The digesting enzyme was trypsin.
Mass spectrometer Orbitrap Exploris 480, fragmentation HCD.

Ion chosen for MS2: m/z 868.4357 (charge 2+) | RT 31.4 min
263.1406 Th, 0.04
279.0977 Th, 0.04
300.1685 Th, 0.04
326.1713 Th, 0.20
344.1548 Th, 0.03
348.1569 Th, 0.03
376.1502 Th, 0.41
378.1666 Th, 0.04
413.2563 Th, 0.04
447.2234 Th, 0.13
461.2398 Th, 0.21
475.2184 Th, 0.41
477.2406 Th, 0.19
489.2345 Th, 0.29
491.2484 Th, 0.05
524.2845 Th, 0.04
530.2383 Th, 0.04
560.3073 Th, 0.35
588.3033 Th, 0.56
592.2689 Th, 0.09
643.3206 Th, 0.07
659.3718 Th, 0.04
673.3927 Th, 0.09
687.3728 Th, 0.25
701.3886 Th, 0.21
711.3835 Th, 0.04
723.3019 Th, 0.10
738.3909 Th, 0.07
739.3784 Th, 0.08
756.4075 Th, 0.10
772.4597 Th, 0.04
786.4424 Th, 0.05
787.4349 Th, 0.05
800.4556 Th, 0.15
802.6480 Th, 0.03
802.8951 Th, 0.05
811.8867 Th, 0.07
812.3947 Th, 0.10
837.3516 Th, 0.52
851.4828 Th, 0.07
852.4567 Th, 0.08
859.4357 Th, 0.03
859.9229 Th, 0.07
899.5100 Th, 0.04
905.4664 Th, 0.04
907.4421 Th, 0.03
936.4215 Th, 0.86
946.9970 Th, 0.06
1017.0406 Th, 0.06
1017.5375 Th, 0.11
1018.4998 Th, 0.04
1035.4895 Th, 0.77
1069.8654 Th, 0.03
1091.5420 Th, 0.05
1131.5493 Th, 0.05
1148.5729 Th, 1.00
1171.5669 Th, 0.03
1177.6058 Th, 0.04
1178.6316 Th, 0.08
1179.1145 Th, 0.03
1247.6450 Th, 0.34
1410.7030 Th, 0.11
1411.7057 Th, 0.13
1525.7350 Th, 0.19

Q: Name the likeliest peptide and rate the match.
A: LPDYVLVVNMDNSTR [99%]

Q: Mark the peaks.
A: 263.14 (internal YV), 279.10 (internal DY), 326.17 (b3), 376.15 (internal PDY), 378.17 (internal DYV), 461.24 (a4), 475.22 (internal PDYV), 477.24 (y4), 489.23 (b4), 491.25 (internal DYVL), 560.31 (a5), 588.30 (b5), 592.27 (y5), 673.39 (a6), 687.37 (internal PDYVLV), 701.39 (b6), 772.46 (a7), 800.46 (b7), 802.90 (y14-H2O^2+), 837.35 (y7), 859.44 (parent-H2O^2+), 859.92 (parent-NH3^2+), 936.42 (y8), 1035.49 (y9), 1131.55 (y10-NH3), 1148.57 (y10), 1247.65 (y11), 1410.70 (y12), 1411.71 (y12 M+1), 1525.74 (y13)